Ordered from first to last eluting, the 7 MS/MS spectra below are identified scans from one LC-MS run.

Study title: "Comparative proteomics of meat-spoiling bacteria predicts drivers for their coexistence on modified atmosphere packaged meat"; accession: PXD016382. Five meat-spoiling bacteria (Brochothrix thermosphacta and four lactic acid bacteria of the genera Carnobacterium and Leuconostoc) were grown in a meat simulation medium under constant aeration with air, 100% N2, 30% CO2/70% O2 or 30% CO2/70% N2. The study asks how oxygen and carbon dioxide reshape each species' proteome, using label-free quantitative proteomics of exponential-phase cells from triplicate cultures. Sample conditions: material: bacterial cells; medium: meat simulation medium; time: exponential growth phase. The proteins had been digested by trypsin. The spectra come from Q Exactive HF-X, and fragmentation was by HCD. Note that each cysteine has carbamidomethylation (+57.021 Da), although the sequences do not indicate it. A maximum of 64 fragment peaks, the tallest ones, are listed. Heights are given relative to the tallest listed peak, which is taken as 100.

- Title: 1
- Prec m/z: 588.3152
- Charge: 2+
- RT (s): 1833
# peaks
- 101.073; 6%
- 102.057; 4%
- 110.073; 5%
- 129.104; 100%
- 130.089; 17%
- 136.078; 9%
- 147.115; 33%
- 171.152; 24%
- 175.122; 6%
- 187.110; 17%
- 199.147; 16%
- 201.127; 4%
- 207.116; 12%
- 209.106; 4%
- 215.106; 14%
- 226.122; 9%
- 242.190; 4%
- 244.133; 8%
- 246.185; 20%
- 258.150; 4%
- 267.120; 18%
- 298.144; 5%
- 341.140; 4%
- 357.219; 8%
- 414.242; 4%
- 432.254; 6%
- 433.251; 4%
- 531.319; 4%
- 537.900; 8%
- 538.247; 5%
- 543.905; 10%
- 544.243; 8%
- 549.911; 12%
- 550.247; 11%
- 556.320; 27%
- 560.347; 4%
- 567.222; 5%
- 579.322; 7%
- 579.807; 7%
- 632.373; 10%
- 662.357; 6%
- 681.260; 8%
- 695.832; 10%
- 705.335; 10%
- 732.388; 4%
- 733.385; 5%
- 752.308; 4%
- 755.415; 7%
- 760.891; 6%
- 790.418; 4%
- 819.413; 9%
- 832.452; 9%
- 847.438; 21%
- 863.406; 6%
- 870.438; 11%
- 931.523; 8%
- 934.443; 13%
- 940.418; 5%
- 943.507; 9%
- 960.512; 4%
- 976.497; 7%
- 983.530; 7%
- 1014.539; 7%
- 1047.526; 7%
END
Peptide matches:
#1 KLDGPM(ox)EITR - strong, 90%
Bonds covered: 5 of 9 | Order not shown by the fragments: P5-T9
Peak assignments:
102.057  immonium E
175.122  y1
242.190  b2
357.219  b3
414.242  b4
556.320  prec-CH4SO++
579.807  prec-NH3++
755.415  y7-CH4SO
819.413  y7
934.443  y8
983.530  y9-CH4SO
1047.526  y9
Looks chimeric with: DVIGQAQTGTGK, charge 2, m/z 587.81; its peaks: y1 147.115, b2 215.106, y7 662.357, y8 790.418, y9 847.438, b9 870.438

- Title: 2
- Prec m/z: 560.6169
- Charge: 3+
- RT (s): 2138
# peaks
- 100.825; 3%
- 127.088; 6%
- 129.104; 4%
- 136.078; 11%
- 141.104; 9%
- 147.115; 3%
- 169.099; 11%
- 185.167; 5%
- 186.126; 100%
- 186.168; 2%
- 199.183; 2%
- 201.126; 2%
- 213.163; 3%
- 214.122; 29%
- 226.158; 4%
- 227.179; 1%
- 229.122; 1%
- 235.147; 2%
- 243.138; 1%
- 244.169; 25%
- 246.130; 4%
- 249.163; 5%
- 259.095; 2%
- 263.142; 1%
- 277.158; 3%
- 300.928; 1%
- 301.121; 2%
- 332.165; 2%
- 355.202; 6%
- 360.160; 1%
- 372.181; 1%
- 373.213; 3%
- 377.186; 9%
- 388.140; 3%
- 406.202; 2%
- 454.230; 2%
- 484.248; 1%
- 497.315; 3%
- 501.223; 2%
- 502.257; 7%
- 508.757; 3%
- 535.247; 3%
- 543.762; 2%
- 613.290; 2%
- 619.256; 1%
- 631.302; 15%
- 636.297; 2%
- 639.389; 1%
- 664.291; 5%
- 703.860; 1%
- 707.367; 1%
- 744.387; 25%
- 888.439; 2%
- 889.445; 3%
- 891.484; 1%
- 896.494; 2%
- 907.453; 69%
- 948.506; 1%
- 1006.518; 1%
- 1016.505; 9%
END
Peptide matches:
#1 CIGCGAIIQTTDKDK - strong, 90%
Bonds covered: 4 of 14 | Order not shown by the fragments: C1-I2, G3-I7, I8-Q9, T10-D14
Peak assignments:
147.115  y1
246.130  a2
373.213  y3-NH3
703.860  y13++
707.367  y6
948.506  y8

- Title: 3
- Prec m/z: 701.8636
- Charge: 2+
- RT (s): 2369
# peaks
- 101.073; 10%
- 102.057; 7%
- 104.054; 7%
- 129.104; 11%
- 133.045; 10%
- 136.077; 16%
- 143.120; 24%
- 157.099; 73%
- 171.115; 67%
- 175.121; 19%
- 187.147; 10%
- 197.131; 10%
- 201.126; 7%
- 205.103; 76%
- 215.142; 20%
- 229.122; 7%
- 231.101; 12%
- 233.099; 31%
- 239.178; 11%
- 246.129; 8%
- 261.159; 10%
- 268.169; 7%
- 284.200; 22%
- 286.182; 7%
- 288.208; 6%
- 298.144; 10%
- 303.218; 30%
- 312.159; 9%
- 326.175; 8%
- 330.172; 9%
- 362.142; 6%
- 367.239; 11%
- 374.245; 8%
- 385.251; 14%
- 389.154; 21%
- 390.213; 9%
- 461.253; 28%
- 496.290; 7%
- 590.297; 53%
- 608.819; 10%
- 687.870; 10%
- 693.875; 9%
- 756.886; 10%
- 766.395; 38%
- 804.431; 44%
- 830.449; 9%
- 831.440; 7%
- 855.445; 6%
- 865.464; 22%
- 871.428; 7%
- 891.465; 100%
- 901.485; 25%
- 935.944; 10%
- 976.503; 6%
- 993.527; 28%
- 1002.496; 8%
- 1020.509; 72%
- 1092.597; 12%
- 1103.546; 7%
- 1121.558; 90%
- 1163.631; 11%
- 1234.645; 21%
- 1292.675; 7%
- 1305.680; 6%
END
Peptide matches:
#1 LDCIADNQVLNK - strong, 90%
Bonds covered: 6 of 11 | Order not shown by the fragments: L1-D2, D6-V9, N11-K12
Peak assignments:
101.073  immonium Q
129.104  y1-H2O
133.045  immonium C(cam)
201.126  a2
229.122  b2
261.159  y2
374.245  y3
389.154  b3
830.449  y7
901.485  y8
Looks chimeric with: TMENDGYEAVQVGYQDKR, charge 3, m/z 701.66; its peaks: y1 175.121, b2 233.099, y2 303.218, b3 362.142, y6 766.395, y7 865.464, y8 993.527, y9 1092.597, y10 1163.631, y11 1292.675

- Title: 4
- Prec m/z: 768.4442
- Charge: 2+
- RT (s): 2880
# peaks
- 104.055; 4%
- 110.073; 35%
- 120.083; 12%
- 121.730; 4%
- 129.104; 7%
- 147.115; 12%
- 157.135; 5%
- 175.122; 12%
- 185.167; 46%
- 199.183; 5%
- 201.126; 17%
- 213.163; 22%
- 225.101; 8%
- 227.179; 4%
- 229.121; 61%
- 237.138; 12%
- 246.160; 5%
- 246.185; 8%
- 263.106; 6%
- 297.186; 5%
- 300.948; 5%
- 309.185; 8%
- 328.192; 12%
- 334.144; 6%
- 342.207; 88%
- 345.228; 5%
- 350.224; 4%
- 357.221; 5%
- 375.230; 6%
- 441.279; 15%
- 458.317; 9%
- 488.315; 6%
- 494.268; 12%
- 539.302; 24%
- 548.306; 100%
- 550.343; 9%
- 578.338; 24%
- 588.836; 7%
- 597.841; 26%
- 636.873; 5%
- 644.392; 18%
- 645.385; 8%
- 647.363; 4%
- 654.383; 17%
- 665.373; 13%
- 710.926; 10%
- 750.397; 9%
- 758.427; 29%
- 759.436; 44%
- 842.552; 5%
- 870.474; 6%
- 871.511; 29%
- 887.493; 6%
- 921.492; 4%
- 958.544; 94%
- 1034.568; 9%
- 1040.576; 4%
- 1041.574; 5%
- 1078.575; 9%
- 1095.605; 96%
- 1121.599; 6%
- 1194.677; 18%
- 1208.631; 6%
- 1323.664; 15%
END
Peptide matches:
#1 DLLVHSINGEIVAR - very strong, 99%
Bonds covered: 11 of 13 | Order not shown by the fragments: N8-E10
Peak assignments:
110.073  immonium H
175.122  y1
185.167  int(LV-CO)
199.183  int(LL-CO)
201.126  a2
213.163  int(LV)
225.101  int(HS)
227.179  int(LL)
229.121  b2
237.138  int(VH)
246.160  y2
342.207  b3
345.228  y3
350.224  int(LVH)
441.279  b4
458.317  y4
539.302  y10-H2O++
548.306  y10++
550.343  a5
578.338  b5
588.836  y11-H2O++
597.841  y11++
645.385  y12-H2O++
647.363  b6-H2O
654.383  y12++
665.373  b6
710.926  y13++
758.427  y7
759.436  prec-H2O++
871.511  y8
958.544  y9
1078.575  y10-NH3
1095.605  y10
1194.677  y11

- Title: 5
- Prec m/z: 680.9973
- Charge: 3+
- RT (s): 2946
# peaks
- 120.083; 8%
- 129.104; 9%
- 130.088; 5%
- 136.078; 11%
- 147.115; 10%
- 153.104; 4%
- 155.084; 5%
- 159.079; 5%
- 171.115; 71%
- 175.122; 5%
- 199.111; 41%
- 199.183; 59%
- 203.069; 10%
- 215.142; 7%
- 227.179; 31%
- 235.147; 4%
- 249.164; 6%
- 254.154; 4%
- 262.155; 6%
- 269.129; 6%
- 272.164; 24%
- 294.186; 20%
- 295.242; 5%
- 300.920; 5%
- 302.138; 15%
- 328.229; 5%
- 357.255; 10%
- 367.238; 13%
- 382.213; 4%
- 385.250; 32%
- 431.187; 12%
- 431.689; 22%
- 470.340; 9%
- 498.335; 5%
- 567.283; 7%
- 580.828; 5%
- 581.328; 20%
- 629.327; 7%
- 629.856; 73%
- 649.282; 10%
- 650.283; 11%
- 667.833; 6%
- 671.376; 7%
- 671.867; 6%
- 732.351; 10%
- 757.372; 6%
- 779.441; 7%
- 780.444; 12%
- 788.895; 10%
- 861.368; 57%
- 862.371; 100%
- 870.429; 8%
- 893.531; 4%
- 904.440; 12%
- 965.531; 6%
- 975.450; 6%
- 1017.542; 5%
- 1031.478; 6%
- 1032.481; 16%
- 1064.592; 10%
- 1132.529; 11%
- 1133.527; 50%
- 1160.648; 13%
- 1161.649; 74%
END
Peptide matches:
#1 SDVYLEDTTLFQHTESR - strong, 90%
Bonds covered: 9 of 16 | Order not shown by the fragments: S1-D2, D7-L10, Q12-E15
Peak assignments:
120.083  immonium F
136.078  immonium Y
175.122  y1
203.069  b2
262.155  y2
302.138  b3
667.833  y11++
732.351  y12++
757.372  y6
788.895  y13++
870.429  y14++
904.440  y7

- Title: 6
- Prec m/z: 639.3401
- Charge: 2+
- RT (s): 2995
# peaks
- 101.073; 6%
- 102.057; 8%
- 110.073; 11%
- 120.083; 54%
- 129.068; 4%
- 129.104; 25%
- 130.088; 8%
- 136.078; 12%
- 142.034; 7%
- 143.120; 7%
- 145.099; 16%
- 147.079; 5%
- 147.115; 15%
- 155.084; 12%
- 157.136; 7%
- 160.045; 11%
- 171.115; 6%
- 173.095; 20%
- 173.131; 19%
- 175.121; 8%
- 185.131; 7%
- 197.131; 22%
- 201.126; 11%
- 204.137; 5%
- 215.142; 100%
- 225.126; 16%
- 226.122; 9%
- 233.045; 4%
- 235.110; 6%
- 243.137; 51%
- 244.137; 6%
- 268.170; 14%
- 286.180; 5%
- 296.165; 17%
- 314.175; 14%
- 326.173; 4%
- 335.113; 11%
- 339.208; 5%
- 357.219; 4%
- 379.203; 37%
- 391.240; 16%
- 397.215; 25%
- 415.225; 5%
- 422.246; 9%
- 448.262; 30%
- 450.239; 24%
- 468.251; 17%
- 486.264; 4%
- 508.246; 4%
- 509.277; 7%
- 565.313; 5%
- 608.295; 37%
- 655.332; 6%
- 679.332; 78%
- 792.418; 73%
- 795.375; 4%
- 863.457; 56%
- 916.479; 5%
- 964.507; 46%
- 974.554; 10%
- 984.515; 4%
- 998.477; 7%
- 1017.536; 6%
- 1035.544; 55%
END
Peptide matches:
#1 ELATALACGPFK - very strong, 99%
Bonds covered: 9 of 11 | Order not shown by the fragments: E1-L2, P10-F11
Peak assignments:
102.057  a1
120.083  immonium F
129.104  y1-H2O
130.088  y1-NH3
145.099  int(AT-CO)
147.115  y1
155.084  int(GP)
157.136  int(LA-CO)
173.095  int(AT)
185.131  int(LA)
215.142  a2
225.126  b2-H2O
243.137  b2
286.180  a3
296.165  b3-H2O
314.175  b3
357.219  int(LATA)
391.240  y3
397.215  b4-H2O
415.225  b4
448.262  y4
468.251  b5-H2O
486.264  b5
608.295  y5
679.332  y6
792.418  y7
863.457  y8
964.507  y9
1017.536  y10-H2O
1035.544  y10

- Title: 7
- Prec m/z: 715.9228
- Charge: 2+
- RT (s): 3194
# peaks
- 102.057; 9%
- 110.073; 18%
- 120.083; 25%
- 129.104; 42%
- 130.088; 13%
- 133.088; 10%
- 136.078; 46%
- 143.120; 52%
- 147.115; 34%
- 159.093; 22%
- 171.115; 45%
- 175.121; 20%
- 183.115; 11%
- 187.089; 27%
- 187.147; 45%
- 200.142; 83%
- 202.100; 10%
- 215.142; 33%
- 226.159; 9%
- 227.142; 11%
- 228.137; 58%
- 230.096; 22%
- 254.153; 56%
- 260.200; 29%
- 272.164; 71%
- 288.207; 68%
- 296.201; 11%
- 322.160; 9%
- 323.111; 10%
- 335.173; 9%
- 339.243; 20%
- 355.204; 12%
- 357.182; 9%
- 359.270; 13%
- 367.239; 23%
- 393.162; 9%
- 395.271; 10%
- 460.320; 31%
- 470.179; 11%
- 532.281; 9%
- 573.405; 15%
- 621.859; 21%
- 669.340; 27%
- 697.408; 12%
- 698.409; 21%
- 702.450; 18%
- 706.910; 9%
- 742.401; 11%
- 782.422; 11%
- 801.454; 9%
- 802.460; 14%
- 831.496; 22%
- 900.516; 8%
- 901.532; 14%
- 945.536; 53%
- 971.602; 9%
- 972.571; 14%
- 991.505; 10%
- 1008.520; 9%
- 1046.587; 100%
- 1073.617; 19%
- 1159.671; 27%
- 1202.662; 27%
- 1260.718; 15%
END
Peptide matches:
#1 GLTLTNEEITVLK - strong, 90%
Bonds covered: 11 of 12 | Order not shown by the fragments: G1-L2
Peak assignments:
102.057  immonium E
129.104  y1-H2O
130.088  y1-NH3
143.120  a2
147.115  y1
171.115  b2
187.147  int(LT-CO)
215.142  int(LT)
254.153  b3-H2O
260.200  y2
272.164  b3
359.270  y3
367.239  b4-H2O
460.320  y4
573.405  y5
621.859  y11-H2O++
702.450  y6
706.910  prec-H2O++
831.496  y7
945.536  y8
1046.587  y9
1159.671  y10
1260.718  y11